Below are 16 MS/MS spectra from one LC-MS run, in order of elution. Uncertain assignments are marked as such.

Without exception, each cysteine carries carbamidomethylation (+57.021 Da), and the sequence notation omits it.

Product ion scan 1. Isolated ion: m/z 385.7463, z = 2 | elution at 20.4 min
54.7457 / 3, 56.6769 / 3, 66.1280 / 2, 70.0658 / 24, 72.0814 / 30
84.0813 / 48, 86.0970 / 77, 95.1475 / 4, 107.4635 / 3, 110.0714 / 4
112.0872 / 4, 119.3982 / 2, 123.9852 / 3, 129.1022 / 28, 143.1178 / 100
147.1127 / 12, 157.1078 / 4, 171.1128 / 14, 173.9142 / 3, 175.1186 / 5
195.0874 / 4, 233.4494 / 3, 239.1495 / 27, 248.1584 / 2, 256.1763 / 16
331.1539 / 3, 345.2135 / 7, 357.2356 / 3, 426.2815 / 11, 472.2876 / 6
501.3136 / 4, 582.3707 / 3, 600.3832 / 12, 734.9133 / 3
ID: GLVRPTK
Est. probability: 99%
Alternatives: none close
PTMs: none
From protein: V-type proton ATPase subunit B (VMA2, P16140)
Stretches of unproven order: none
Marked peaks:
ion	m/z
a2	143.12
imm(L/I)	86.10
imm(K-NH3)	84.08
imm(V)	72.08
y1-H2O	129.10
imm(P)	70.07
int VR	256.18
b2	171.11
y5	600.38
y1	147.11
b4	426.28
y3	345.21
imm(R-NH3)	112.09
y4	501.31
y6²⁺	357.24
y5-H2O	582.37
y2	248.16

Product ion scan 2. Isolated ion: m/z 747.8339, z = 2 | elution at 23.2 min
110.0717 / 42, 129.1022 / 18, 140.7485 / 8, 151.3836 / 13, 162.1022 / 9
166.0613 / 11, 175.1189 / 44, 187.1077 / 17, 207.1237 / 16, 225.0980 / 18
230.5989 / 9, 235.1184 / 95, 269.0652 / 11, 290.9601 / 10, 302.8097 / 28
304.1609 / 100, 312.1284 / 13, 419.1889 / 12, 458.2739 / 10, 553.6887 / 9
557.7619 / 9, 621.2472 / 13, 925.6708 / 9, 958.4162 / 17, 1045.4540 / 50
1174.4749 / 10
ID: DVPHSSHISDDER selected as M+1
Est. probability: 99%
Alternatives: none close
PTMs: none
From protein: Protein MLP1 (MLP1, Q02455)
Stretches of unproven order: D1-H4, S6-I8, S9-D10
Marked peaks:
ion	m/z
y2	304.16
int PH	235.12
y9	1045.45
y1	175.12
imm(H)	110.07
int HS	225.10
y8	958.42
a2	187.11
int PH-CO	207.12
int HSS	312.13
y5	621.25
y3	419.19

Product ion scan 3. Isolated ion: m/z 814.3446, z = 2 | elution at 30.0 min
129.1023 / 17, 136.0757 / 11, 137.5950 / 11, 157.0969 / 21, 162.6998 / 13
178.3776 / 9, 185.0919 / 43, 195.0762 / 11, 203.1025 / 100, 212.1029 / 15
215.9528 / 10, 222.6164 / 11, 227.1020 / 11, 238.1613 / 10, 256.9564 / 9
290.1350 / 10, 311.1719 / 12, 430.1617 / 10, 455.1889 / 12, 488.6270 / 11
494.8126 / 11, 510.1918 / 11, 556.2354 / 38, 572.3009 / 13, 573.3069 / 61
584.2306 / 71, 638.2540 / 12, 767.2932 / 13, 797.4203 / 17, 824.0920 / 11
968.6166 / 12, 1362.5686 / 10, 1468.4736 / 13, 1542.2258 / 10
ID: NEHEGAEGNESAISPS
Est. probability: 90%
Alternatives: none close
PTMs: none
From protein: Altered inheritance of mitochondria protein 21 (AIM21, P40563)
Stretches of unproven order: N1-E4, G5-A6, G8-I13, P15-S16
Marked peaks:
ion	m/z
y2	203.10
y2-H2O	185.09
b7	767.29
b6	638.25
b4	510.19
y3	290.14

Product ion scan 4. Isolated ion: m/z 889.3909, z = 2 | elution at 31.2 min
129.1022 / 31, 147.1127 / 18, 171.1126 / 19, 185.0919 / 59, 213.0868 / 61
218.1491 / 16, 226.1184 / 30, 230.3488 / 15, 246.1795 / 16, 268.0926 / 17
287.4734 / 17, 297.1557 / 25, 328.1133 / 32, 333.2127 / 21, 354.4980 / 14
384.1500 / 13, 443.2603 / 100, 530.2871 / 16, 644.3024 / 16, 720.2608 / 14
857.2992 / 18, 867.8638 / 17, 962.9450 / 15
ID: DPDPTTTDSTDTSPQAK selected as M+1
Est. probability: 90%
Alternatives: none close
PTMs: none
From protein: VPS4-associated protein 1 (VFA1, P40080)
Stretches of unproven order: D1-P2, P4-T12, P14-Q15
Marked peaks:
ion	m/z
y4	443.26
b2	213.09
a2	185.09
b3	328.11
y1-H2O	129.10
int PQ	226.12
int PQA	297.16
y1	147.11
y2	218.15
y5	530.29

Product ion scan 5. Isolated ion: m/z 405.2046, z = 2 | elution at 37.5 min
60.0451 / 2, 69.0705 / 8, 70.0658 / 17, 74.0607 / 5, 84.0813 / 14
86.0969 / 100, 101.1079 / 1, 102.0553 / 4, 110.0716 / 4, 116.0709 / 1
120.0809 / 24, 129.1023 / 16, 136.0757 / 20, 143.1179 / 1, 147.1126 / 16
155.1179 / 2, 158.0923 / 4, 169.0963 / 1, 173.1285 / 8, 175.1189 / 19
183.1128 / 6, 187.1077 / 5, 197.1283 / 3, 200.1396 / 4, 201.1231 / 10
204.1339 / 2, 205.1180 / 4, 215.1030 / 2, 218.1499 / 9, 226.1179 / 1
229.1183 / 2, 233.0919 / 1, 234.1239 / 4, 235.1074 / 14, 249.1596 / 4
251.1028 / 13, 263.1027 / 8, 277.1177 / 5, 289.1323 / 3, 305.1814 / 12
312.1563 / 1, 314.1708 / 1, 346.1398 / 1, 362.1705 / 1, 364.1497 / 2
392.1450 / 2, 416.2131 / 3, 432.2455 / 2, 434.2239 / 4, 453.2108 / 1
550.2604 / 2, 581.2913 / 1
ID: IDFESAK
Est. probability: 85%
Alternatives: none close
PTMs: none
From protein: Glycine--tRNA ligase 1, mitochondrial (GRS1, P38088)
Stretches of unproven order: I1-D2
Marked peaks:
ion	m/z
imm(L/I)	86.10
imm(F)	120.08
y1-H2O	129.10
y1	147.11
int DF-CO	235.11
imm(K-NH3)	84.08
y3	305.18
a2	201.12
y2	218.15
int DF	263.10
int FE	277.12
y4	434.22
imm(E)	102.06
y2-H2O	200.14
y4-H2O	416.21
int DFE	392.15
b2	229.12
imm(S)	60.05
int FES	364.15
imm(K)	101.11
y5	581.29
int FES-H2O	346.14

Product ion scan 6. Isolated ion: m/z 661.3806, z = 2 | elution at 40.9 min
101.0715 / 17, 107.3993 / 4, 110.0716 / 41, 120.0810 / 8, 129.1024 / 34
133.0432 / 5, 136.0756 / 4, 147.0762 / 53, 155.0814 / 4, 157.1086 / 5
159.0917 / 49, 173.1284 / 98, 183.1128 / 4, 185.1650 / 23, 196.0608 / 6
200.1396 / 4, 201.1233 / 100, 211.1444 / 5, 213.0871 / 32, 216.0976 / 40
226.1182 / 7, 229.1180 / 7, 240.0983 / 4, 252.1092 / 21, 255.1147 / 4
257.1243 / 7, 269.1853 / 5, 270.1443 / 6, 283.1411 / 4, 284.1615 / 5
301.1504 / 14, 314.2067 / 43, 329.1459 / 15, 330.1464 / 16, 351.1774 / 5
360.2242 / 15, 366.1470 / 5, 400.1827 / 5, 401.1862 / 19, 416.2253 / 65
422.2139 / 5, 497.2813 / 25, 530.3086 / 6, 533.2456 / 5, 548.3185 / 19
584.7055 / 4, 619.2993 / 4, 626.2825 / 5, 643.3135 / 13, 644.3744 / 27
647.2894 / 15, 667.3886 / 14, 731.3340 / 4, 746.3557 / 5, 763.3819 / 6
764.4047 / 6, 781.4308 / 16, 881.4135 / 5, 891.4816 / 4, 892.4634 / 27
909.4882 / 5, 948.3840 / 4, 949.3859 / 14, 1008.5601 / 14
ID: SLLVQNGLHNVK
Est. probability: 99%
Alternatives: none close
PTMs: none
From protein: V-type proton ATPase subunit H (VMA13, P41807)
Stretches of unproven order: S1-L2, G7-L8, N10-K12
Marked peaks:
ion	m/z
b2	201.12
a2	173.13
b3	314.21
imm(H)	110.07
y1-H2O	129.10
y8-NH3	892.46
y4	497.28
imm(Q)	101.07
y7	781.43
y3	360.22
y6	667.39
y9	1008.56
y7-NH3	764.40
int HNV	351.18
int NGLH	422.21
y8	909.49
b2-H2O	183.11

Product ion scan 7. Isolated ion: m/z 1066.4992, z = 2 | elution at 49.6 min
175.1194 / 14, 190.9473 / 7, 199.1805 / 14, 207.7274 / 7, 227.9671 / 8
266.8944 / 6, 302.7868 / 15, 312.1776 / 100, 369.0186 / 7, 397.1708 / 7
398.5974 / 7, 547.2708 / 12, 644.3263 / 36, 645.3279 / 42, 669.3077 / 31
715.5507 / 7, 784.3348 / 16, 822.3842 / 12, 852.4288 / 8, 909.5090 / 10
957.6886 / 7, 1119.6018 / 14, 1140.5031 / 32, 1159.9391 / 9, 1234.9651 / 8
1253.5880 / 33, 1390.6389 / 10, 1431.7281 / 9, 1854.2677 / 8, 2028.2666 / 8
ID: LLEEEQHLLQDDQNDHR
Est. probability: 90%
Alternatives: none close
PTMs: none
From protein: DNA-binding protein REB1 (REB1, P21538)
Stretches of unproven order: L1-Q6, L9-D11, Q13-D15
Marked peaks:
ion	m/z
y2	312.18
y10	1253.59
y9	1140.50
y5	669.31
y6	784.33
a2	199.18
y1	175.12
y11	1390.64

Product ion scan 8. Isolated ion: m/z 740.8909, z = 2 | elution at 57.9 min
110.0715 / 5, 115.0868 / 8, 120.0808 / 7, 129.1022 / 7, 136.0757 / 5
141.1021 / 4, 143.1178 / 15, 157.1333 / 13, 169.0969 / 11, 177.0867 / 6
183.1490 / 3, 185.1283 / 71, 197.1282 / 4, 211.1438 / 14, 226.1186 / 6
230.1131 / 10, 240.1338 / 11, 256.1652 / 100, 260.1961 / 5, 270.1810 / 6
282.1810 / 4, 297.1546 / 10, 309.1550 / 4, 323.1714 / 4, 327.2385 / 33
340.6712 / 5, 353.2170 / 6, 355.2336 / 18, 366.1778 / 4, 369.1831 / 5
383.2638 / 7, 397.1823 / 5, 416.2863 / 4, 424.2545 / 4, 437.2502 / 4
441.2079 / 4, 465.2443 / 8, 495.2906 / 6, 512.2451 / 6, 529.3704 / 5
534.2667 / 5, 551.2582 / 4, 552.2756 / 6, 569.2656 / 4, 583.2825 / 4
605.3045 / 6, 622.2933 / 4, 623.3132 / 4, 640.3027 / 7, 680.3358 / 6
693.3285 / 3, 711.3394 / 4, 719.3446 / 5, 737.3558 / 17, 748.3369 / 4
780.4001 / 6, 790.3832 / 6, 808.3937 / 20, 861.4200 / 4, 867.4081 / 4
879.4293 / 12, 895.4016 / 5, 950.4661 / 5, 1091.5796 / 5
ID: LAAVPAAGPASAGGAAAAS
Est. probability: 40%
Alternatives: none close
Marked peaks:
ion	m/z
b3	256.17
b2	185.13
a4	327.24
b4	355.23
a2	157.13
int PAA	240.13
int PAAG	297.15
y3-H2O	230.11
int PAAGPA	465.24
y2	177.09
int AGP	226.12
b14	1091.58
int PASAGG	441.21

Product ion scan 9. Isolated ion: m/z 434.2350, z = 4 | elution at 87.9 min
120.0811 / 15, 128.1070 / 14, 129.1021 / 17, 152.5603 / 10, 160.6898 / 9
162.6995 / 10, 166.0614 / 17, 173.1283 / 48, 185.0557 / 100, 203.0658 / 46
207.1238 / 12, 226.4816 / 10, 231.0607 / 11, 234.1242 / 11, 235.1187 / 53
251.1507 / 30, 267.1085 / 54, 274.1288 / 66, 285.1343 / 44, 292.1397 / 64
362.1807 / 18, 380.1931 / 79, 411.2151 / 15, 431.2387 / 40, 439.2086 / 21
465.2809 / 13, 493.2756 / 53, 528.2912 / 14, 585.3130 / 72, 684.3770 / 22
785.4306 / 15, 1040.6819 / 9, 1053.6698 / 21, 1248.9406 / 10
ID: DDLIHEIITVGPHFK
Est. probability: 90%
Alternatives: none close
PTMs: none
Stretches of unproven order: L3-I8, H13-K15
Marked peaks:
ion	m/z
int IHE	380.19
y5	585.31
int GPH	292.14
int LIHE	493.28
a2	203.07
y3	431.24
y6	684.38
int GPHF	439.21
int IHE-H2O	362.18
y1-H2O	129.10
y7	785.43
imm(F)	120.08
y4	528.29
b2	231.06

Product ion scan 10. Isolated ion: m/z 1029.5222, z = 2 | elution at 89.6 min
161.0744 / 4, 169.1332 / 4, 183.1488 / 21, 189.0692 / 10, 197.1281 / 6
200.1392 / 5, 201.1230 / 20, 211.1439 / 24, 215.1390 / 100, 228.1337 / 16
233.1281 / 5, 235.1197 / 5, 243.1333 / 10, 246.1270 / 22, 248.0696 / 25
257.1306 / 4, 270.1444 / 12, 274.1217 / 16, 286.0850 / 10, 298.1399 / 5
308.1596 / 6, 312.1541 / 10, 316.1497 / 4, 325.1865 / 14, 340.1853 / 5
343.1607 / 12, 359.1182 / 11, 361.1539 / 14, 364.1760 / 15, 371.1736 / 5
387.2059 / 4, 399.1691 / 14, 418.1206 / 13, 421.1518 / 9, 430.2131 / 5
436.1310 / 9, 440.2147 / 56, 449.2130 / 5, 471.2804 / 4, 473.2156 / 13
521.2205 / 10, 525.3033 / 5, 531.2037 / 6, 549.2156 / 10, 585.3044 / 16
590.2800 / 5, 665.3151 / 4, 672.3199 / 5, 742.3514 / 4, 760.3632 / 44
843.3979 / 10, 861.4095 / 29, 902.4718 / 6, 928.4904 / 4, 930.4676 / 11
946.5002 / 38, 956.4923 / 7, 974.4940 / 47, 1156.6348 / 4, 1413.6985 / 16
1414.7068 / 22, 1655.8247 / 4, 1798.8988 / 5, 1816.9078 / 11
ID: EYRPVDTIPLNDLESTPV
Est. probability: 80%
Alternatives: EYRPVDTIPLDNLESTPV - 5%
Marked peaks (best match):
ion	m/z
y2	215.14
int PLND	440.21
b8	974.49
b6	760.36
a8	946.50
b7	861.41
b12 isotope	1414.71
b12	1413.70
int PLN	325.19
int LND	343.16
int PVD	312.15
b7-H2O	843.40
y2-H2O	197.13
b3	449.21
int VDT-H2O	298.14
b6-H2O	742.35
int VDT	316.15
b14	1655.82

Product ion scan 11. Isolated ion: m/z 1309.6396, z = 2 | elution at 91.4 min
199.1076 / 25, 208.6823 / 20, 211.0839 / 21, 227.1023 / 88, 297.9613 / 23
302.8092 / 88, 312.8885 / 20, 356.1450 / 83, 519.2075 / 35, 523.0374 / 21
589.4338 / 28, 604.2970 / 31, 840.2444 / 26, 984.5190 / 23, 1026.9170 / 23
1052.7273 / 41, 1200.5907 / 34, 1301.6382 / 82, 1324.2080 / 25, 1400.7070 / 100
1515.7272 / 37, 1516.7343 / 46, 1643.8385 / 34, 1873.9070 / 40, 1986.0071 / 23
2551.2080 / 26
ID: IPEEYLNDKDVTSEELFSYLGR selected as M+1
Est. probability: 90%
Alternatives: none close
PTMs: none
From protein: Putative glucokinase-2 (EMI2, Q04409)
Stretches of unproven order: I1-Y5, L6-D8, S13-E14, E15-R22
Marked peaks:
ion	m/z
y12	1400.71
int PEE	356.15
y11	1301.64
y13 isotope	1516.73
y13	1515.73
int PEEY	519.21
y10	1200.59
y14	1643.84
y17	1986.01
y8	984.52

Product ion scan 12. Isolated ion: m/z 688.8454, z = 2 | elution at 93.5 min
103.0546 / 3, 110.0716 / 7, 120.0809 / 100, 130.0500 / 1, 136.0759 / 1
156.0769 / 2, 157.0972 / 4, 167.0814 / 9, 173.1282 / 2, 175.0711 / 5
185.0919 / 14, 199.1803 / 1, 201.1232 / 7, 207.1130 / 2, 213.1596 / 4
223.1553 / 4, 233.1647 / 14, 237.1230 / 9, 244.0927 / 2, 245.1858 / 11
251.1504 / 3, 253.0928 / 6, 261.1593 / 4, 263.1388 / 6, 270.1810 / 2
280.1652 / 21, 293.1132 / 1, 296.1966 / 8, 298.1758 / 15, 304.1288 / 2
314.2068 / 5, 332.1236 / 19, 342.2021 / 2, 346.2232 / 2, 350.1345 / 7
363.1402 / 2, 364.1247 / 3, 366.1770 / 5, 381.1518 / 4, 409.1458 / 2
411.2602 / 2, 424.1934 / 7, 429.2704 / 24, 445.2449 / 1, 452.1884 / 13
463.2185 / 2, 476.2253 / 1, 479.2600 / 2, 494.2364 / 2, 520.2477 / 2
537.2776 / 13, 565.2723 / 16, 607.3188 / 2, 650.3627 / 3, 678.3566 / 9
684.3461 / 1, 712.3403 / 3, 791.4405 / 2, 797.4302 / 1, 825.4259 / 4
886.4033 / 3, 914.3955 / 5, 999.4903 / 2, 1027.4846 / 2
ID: DSFIAQDHILFA
Est. probability: 65%
Alternatives: none close
Marked peaks:
ion	m/z
imm(F)	120.08
b3-H2O	332.12
int AQDH	452.19
y2	237.12
b3	350.13
imm(H)	110.07
int DHI	366.18
b8	914.40
a2	175.07
int QDH	381.15
y7-H2O	825.43
a8	886.40
int QDHI	494.24
b4	463.22
int DHIL	479.26
b9	1027.48
a9	999.49

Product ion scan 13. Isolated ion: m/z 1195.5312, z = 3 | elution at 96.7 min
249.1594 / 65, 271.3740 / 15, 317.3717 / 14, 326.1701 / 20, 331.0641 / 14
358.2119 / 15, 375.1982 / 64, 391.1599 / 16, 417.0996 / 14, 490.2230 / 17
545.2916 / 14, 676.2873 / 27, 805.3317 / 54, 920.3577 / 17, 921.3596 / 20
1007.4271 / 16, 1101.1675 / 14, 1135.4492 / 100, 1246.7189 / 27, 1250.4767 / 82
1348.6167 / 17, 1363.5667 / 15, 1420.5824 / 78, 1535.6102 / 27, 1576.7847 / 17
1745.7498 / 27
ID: YLEENDKDLLDFAGTNPLDGIDSQDEGEDAER selected as M+1
Est. probability: 90%
Alternatives: none close
PTMs: none
From protein: Nucleolar complex protein 2 (NOC2, P39744)
Stretches of unproven order: Y1-D8, L9-D11, F12-N16, P17-L18, S23-Q24, G27-E28, A30-R32
Marked peaks:
ion	m/z
y10	1135.45
y11	1250.48
y13	1420.58
a2	249.16
y3	375.20
y7	805.33
y16	1745.75
y6	676.29
y14	1535.61
int PLD	326.17
y8 isotope	921.36
y8	920.36
b11	1348.62
y4	490.22
int DFAG	391.16
b8	1007.43
y12	1363.57

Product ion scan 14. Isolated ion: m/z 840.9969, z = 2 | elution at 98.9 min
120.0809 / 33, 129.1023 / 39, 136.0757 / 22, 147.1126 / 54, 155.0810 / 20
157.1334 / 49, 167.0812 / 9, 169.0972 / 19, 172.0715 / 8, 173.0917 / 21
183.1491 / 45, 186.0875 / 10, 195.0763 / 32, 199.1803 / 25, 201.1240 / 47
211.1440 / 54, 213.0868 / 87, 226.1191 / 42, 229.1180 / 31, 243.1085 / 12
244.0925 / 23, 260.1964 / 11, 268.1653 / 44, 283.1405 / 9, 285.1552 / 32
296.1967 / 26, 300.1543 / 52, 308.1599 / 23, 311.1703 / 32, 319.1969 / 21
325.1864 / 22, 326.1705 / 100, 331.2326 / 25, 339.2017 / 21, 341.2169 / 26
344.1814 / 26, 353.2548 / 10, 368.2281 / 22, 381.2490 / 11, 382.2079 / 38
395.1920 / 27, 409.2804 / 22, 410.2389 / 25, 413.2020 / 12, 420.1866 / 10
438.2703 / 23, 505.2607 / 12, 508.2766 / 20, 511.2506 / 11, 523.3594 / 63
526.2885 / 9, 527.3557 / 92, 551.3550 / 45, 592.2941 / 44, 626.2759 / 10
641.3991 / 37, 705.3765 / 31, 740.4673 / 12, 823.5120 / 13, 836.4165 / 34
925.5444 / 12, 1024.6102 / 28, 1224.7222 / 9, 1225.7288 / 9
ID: ETLISIVNAVNPVAIK
Est. probability: 99%
Alternatives: none close
PTMs: none
From protein: Elongation factor 3A (YEF3, P16521)
Stretches of unproven order: E1-L3, S5-I6, N8-A9, P12-V13
Marked peaks:
ion	m/z
b3-H2O	326.17
y5	527.36
b2-H2O	213.09
y1	147.11
int PVA	268.17
y1-H2O	129.10
int AVNP	382.21
y6	641.40
int VNP	311.17
int VNA	285.16
y10	1024.61
b3	344.18
y3	331.23
int VNPV	410.24
y7	740.47
y9	925.54
y2	260.20
int PVAI	381.25
y12 isotope	1225.73
y12	1224.72
b5-H2O	526.29

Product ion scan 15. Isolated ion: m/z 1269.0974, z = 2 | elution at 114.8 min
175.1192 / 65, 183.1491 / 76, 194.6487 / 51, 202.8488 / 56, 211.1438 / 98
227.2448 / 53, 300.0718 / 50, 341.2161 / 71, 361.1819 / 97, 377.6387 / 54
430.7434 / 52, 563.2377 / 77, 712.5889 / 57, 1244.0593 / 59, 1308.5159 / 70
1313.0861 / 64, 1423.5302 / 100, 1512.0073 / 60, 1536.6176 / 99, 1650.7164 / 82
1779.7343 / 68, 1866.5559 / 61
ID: LYTGPLLEILDEVNCQDSDADR selected as M+1
Est. probability: 90%
Alternatives: none close
PTMs: only the fixed ones
From protein: Altered inheritance of mitochondria protein 6 (AIM6, Q07716)
Stretches of unproven order: L1-I9, E12-D17, S18-D19, A20-D21
Marked peaks:
ion	m/z
y12	1423.53
y13	1536.62
y3	361.18
y5	563.24
y11	1308.52
y1	175.12

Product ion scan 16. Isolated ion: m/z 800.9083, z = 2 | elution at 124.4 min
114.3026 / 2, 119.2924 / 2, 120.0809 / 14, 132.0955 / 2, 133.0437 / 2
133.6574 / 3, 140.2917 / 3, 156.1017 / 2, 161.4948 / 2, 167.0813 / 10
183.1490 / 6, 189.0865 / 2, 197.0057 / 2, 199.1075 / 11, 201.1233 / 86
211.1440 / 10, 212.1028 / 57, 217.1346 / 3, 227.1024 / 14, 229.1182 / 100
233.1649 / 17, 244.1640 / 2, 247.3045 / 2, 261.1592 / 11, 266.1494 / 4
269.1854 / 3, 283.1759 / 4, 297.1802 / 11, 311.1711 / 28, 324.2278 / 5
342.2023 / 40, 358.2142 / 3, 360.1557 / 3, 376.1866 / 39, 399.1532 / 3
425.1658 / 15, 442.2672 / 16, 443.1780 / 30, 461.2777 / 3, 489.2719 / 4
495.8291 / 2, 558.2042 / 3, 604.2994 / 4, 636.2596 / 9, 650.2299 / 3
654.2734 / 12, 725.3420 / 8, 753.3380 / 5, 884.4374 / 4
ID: DILFDIPEDTPNVL
Est. probability: 70%
Alternatives: none close
Marked peaks:
ion	m/z
b2	229.12
a2	201.12
int PN	212.10
b3	342.20
int LFD	376.19
int PEDT	443.18
int PNV	311.17
int LF-CO	233.16
y4	442.27
int PE	227.10
imm(F)	120.08
int PEDTPN	654.27
int LF	261.16
int TP	199.11
int IP	211.14
int IP-CO	183.15
b5	604.30
y8	884.44
b4	489.27
a4	461.28

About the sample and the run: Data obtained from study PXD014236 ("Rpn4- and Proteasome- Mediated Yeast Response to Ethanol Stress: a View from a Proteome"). The sample under study is from Saccharomyces cerevisiae. Baker's yeast strains (wild type, RPN4 deletion, and reduced-proteasome PRE1 promoter mutant) were exposed briefly to ethanol. The proteomes were compared to see how the ubiquitin-proteasome system and Rpn4 shape the ethanol stress response. Sample conditions: medium: YPD. Enzyme: trypsin. Instrument of acquisition: Q Exactive HF.